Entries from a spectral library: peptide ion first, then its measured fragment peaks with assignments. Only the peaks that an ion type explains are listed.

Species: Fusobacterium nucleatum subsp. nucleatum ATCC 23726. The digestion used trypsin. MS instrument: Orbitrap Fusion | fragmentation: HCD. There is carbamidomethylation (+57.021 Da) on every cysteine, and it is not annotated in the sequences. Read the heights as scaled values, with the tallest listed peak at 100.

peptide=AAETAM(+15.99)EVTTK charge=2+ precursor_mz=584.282
(115.086 | 89) (a2)
(129.103 | 38) (y1-H2O)
(143.081 | 100) (b2)
(147.113 | 36) (y1)
(173.092 | 20) (int TA)
(248.161 | 33) (y2)
(272.122 | 17) (b3)
(349.210 | 57) (y3)
(398.195 | 17) (y7²⁺)
(448.284 | 36) (y4)
(577.318 | 34) (y5)
(660.355 | 24) (y6-CH4SO)
(724.362 | 46) (y6)
(731.394 | 33) (y7-CH4SO)
(795.390 | 66) (y7)
(832.442 | 39) (y8-CH4SO)
(896.443 | 63) (y8)
(1025.470 | 34) (y9)
Certainty: high, 99%

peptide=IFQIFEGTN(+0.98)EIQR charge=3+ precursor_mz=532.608
(175.119 | 30) (y1)
(214.155 | 27) (int QI-CO)
(217.082 | 12) (int TN(+0.98))
(233.165 | 68) (a2)
(242.151 | 13) (int QI)
(245.078 | 11) (int N(+0.98)E)
(261.160 | 37) (b2)
(276.135 | 50) (int FQ)
(286.152 | 15) (y2-NH3)
(303.178 | 32) (y2)
(372.194 | 12) (b3-NH3)
(389.219 | 79) (b3)
(400.699 | 13) (y7-H2O²⁺)
(416.263 | 71) (y3)
(502.302 | 14) (b4)
(527.296 | 8) (y4-H2O)
(545.306 | 79) (y4)
(642.324 | 8) (y5-H2O)
(643.308 | 13) (y5-NH3)
(660.333 | 100) (y5)
(761.381 | 17) (y6)
(800.388 | 37) (y7-H2O)
(818.401 | 40) (y7)
(929.431 | 32) (y8-H2O)
(947.442 | 14) (y8)
(1076.497 | 34) (y9-H2O)
Certainty: high, 99%